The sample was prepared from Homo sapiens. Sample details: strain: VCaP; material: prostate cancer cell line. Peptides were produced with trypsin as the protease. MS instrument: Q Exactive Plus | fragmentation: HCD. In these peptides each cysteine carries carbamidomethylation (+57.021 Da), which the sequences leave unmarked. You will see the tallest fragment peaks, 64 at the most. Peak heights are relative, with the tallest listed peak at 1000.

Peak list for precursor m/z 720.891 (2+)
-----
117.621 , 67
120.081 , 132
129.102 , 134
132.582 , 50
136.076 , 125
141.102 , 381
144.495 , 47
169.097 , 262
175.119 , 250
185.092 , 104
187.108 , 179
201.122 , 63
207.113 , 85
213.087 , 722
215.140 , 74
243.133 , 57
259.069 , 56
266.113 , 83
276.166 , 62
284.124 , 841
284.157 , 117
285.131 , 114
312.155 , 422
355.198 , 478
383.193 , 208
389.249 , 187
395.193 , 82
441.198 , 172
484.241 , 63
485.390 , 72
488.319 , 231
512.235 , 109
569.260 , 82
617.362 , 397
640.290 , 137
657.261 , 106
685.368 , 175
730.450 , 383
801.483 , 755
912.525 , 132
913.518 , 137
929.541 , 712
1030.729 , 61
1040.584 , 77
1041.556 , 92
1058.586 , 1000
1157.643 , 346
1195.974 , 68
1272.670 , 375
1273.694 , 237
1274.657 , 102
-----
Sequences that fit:
- APDVEQAIEVLTR	99%
Modifications: none; Formula: C62H105N17O22; Calculated monoisotopic mass: 1439.7620 Da; Explained intensity: 82%; Protein match: Homeobox protein cut-like 1 (CUX1, P39880); Location: 273-285; Observed mass: 1439.767 Da; Residues the ladder does not order: none
Peak labels:
ion	m/z
a_2	141.10
b_2	169.10
y_1	175.12
PD-CO internal	185.09
PD internal	213.09
LT internal	215.14
IE internal	243.13
b_3-H2O	266.11
y_2	276.17
b_3	284.12
PDV internal	312.16
a_4	355.20
b_4	383.19
y_3	389.25
PDVE internal	441.20
a_5	484.24
y_4	488.32
b_5	512.24
PDVEQ internal	569.26
y_5	617.36
b_6	640.29
y_12++	685.37
y_6	730.45
y_7	801.48
y_8-NH3	912.53
y_8	929.54
y_9-H2O	1040.58
y_9-NH3	1041.56
y_9	1058.59
y_10	1157.64
y_11	1272.67